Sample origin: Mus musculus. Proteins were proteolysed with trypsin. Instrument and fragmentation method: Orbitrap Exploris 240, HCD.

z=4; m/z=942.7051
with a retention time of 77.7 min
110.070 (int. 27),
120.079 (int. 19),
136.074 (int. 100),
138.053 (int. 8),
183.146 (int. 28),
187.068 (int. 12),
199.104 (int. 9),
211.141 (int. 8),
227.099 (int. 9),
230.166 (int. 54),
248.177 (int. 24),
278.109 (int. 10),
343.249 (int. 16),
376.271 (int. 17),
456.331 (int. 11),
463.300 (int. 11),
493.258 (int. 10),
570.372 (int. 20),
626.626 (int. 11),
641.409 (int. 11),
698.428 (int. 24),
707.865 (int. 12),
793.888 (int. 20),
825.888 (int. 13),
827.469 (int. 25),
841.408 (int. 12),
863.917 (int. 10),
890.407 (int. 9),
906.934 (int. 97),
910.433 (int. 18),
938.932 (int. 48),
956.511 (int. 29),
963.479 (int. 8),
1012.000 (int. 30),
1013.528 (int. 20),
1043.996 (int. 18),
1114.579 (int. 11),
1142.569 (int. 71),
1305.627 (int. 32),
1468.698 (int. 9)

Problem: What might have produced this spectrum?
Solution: (tmt)-LLNQEEGEYYNVPIPEGDEEGNM(ox)ELRQK(tmt)
Conf.: 0.99

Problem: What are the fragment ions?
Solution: immonium Y at 136.074, y_14-CH4SO 2+ at 906.934, b_8 at 1142.569, cleaved tag at 230.166, y_14 2+ at 938.932, b_9 at 1305.627, y_16-CH4SO 2+ at 1012.000, b_6 at 956.511, int(PI-CO) at 183.146, b_5 at 827.469, b_4 at 698.428, b_7 at 1013.528, b_3 at 570.372, y_12-CH4SO 2+ at 793.888, y_16 2+ at 1043.996, y_1 at 376.271, b_1 at 343.249, y_12 2+ at 825.888, int(EG) at 187.068, a_8 at 1114.579, b_2 at 456.331, int(YN) at 278.109, int(PE) at 227.099, y_13 2+ at 890.407, b_10 at 1468.698, int(PE-CO) at 199.104, int(PI) at 211.141

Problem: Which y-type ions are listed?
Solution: y1, y12, y13, y14 and y16.

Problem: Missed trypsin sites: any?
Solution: Missed sites: 1, after R26.